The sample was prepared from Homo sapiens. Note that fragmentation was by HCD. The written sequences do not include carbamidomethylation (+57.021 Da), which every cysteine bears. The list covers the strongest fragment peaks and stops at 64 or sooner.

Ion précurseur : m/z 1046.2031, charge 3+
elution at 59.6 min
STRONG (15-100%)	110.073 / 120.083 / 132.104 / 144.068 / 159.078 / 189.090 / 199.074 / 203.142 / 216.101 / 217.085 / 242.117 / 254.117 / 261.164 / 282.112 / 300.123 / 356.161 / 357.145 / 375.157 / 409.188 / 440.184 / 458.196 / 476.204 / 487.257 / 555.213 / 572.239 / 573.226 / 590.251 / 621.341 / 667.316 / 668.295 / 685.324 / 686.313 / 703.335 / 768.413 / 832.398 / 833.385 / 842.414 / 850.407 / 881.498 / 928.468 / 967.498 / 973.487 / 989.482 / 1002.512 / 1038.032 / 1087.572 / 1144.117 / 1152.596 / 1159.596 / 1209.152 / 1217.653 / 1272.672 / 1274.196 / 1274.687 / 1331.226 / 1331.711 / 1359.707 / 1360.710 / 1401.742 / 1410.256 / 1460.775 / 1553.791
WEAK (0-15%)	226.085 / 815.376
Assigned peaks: [(132.104, "y(1)"), (203.142, "y(2)"), (842.414, "y(8)"), (989.482, "y(9)"), (1159.596, "y(11)"), (1272.672, "y(12)"), (1359.707, "y(13)"), (1553.791, "y(15)"), (1002.512, "y(19)++"), (1038.032, "y(20)++"), (1087.572, "y(21)++"), (1144.117, "y(22)++"), (1217.653, "y(23)++"), (1274.196, "y(24)++"), (1331.226, "y(25)++"), (1410.256, "y(27)++"), (1460.775, "y(28)++"), (217.085, "b(2)"), (375.157, "b(4)"), (476.204, "b(5)"), (590.251, "b(6)"), (703.335, "b(7)"), (850.407, "b(8)"), (1401.742, "y(27)-NH3++"), (199.074, "b(2)-H2O"), (300.123, "b(3)-H2O"), (357.145, "b(4)-H2O"), (458.196, "b(5)-H2O"), (572.239, "b(6)-H2O"), (573.226, "b(6)-NH3"), (685.324, "b(7)-H2O"), (686.313, "b(7)-NH3"), (832.398, "b(8)-H2O"), (833.385, "b(8)-NH3"), (189.090, "a(2)"), (159.078, "internal TG"), (216.101, "internal TN"), (261.164, "internal LF"), (409.188, "internal AAHE"), (110.073, "immonium H"), (120.083, "immonium F"), (1274.687, "y(24)++ iso1"), (1360.710, "y(13) iso1")]
Hits: {"DTTGTNLFLVAAHEIGHSLGLFHSANTEAL": "firm, 99%"}
Monoisotopic mass: 3135.5625 Da | Bonds covered: 18 of 29 | Species: Homo sapiens | Order taken from the database: D1-T2, A12-I15, G16-H17, G20-L21, H23-E28